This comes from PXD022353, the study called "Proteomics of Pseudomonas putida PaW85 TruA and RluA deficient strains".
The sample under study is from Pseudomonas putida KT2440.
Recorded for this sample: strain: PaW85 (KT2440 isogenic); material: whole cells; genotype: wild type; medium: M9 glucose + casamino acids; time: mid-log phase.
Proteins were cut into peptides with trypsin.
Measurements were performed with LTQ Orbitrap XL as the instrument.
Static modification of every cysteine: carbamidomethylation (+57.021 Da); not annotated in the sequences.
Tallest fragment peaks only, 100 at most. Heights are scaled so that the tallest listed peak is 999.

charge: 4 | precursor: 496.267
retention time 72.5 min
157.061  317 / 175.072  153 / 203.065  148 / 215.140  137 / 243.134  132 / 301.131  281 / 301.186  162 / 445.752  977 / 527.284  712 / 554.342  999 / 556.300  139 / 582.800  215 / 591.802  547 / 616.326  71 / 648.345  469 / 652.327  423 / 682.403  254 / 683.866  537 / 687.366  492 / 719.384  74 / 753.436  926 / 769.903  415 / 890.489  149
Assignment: SDLKTAALEYHAQPRPGK, probability 0.99
Mods: none | Monoisotopic mass: 1981.0381 Da | Explained intensity: 92% | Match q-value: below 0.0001 | Protein: NADP-dependent malic enzyme (maeB, Q88CU5) | Organism: Pseudomonas putida
Identified fragments: 301.19 -> y3, 554.34 -> y5, 682.40 -> y6, 753.44 -> y7, 890.49 -> y8, 445.75 -> y8^2, 527.28 -> y9^2, 591.80 -> y10^2, 648.35 -> y11^2, 683.87 -> y12^2, 719.38 -> y13^2, 769.90 -> y14^2, 556.30 -> y15^3, 203.07 -> b2, 616.33 -> b6, 687.37 -> b7, 582.80 -> y10-H2O^2, 175.07 -> a2, 215.14 -> int LE-CO, 243.13 -> int LE, 301.13 -> int YH